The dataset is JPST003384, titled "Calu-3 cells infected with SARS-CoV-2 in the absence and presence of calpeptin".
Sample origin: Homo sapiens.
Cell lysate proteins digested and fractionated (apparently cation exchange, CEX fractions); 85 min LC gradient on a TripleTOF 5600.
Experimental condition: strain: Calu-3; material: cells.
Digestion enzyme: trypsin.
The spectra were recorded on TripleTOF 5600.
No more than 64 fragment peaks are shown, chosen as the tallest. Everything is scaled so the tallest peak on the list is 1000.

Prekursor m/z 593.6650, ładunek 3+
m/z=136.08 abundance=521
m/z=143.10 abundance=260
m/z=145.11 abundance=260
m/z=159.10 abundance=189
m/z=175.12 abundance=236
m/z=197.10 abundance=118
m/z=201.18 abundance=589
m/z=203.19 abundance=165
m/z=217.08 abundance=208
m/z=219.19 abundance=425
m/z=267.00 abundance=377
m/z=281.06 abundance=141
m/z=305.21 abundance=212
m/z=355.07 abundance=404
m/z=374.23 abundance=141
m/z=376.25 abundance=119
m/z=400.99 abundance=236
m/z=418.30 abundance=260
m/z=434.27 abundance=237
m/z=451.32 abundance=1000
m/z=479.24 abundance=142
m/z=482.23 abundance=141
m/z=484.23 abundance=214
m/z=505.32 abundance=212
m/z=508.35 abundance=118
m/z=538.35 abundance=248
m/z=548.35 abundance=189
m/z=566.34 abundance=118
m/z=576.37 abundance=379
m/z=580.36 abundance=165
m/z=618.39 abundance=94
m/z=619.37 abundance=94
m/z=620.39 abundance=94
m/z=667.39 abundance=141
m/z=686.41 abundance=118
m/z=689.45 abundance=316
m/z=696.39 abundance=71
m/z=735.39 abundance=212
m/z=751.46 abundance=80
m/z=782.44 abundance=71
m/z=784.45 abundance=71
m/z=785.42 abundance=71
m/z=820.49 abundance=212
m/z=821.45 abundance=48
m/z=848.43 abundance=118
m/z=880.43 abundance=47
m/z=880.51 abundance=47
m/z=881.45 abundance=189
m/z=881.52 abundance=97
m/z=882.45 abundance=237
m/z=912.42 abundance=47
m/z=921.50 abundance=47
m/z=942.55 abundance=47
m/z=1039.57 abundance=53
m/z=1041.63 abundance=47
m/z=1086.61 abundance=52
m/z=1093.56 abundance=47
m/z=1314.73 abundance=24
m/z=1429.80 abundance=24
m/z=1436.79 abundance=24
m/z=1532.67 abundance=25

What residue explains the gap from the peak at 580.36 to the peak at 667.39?
The two peaks differ by 87.03; this matches serine (S), residue mass 87.03.

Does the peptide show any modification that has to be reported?
Yes. Modification entry: an iTRAQ 8-plex tag on the N-terminus and an iTRAQ 8-plex tag on K10.

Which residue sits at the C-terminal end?
Lysine, K.

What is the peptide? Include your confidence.
1. (+304.21)-SLALMYESEK(+304.21) (confidence 0.99)

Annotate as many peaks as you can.
451.32 [y1], 136.08 [imm. Y], 576.37 [b3], 689.45 [b4], 305.21 [tag ion], 505.32 [b2], 820.49 [b5], 580.36 [y2], 667.39 [y3]

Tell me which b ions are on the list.
b2, b3, b4 and b5.